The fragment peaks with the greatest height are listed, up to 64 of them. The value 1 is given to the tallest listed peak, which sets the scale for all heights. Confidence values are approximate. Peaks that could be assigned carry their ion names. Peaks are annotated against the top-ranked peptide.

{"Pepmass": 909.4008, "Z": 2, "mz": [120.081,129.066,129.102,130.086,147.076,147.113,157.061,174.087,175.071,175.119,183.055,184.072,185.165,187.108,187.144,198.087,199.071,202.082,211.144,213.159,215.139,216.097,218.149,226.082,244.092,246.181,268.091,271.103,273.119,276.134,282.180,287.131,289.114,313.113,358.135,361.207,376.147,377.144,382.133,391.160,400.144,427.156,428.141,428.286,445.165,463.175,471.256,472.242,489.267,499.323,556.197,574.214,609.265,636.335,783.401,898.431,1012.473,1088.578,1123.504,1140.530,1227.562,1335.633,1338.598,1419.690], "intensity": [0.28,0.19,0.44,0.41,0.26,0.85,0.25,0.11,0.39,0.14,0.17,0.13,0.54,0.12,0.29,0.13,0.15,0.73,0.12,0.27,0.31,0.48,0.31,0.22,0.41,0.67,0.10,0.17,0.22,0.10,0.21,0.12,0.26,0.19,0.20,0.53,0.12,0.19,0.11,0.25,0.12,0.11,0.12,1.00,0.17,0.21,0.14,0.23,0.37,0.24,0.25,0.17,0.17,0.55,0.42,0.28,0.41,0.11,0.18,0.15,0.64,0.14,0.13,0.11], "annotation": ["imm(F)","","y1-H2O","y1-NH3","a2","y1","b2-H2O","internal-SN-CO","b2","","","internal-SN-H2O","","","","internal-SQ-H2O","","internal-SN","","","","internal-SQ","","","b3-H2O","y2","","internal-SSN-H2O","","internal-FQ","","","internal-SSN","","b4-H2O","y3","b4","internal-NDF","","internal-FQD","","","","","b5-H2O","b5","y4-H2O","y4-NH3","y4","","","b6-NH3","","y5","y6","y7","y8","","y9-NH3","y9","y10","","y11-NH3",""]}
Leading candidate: SSSNSQSQNDFFQDVK
Reliability: very high, 99%
Molecular formula: C75H112N22O31
Monoisotopic mass: 1816.7864 Da
Precursor mass error: +0.4 ppm
Matched intensity: 65%
Neutral mass: 1816.787 Da

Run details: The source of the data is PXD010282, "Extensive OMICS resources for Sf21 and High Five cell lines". The study's record names Spodoptera frugiperda and Trichoplusia ni. Sample conditions: strain: Sf21; material: cells; extract: tryptic peptides, high pH reversed-phase prefractionated; method: MaxQuant Andromeda peak list, HCD FTMS. Digested with trypsin. Fragment peaks have been charge-reduced to 1+ wherever their charge could be determined.